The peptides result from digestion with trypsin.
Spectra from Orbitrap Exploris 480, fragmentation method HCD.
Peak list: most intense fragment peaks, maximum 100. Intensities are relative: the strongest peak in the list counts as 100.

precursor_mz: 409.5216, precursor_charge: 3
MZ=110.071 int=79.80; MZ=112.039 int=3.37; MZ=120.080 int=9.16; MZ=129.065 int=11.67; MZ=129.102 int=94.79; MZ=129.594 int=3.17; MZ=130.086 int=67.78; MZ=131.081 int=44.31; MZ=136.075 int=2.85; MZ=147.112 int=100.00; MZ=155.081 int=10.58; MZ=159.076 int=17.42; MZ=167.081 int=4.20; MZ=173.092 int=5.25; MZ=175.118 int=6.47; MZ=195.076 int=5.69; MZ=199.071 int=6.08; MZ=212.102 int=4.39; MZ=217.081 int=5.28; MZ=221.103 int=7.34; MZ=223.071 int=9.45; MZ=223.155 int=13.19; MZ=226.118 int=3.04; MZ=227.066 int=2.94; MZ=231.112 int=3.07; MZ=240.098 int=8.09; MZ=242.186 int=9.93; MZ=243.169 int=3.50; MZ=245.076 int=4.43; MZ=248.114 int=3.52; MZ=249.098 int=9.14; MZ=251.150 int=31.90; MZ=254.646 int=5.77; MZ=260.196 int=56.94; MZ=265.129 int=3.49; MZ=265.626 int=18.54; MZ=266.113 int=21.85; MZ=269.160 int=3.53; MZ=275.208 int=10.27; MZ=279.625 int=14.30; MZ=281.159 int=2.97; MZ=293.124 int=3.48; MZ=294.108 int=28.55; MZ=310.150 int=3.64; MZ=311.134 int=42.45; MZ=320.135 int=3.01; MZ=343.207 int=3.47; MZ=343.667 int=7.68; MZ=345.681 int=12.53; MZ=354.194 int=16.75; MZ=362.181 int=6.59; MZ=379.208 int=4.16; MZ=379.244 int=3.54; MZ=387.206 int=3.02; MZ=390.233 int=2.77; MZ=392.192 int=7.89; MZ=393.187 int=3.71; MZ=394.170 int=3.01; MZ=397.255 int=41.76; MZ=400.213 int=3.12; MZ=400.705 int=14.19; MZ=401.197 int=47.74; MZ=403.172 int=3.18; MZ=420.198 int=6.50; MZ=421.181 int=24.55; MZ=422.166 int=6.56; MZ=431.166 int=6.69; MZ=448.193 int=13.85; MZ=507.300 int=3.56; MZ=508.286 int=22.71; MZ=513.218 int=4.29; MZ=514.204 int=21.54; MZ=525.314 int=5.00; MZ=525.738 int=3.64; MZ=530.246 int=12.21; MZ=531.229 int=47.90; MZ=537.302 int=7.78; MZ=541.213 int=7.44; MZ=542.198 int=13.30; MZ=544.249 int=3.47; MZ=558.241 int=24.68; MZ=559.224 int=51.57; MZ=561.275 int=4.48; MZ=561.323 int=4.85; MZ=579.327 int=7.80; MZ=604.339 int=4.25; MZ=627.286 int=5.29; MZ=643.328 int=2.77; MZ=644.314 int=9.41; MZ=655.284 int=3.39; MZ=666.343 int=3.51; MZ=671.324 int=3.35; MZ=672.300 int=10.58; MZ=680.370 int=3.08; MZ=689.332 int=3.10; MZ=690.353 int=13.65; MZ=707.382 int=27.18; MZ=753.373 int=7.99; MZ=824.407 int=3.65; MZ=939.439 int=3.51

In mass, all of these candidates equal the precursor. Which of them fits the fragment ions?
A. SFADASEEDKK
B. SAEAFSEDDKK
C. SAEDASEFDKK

Select C (SAEDASEFDKK). b and y ion matches: 3 for A, 5 for B and 9 for C.

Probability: 99%
Assignments: 120.08 -> imm(F), 129.10 -> y1-18, 129.59 -> y2-17^2, 130.09 -> y1-17, 131.08 -> a2, 147.11 -> y1, 159.08 -> b2, 275.21 -> y2, 390.23 -> y3, 525.74 -> y9-18^2, 537.30 -> y4, 666.34 -> y5, 753.37 -> y6, 824.41 -> y7, 939.44 -> y8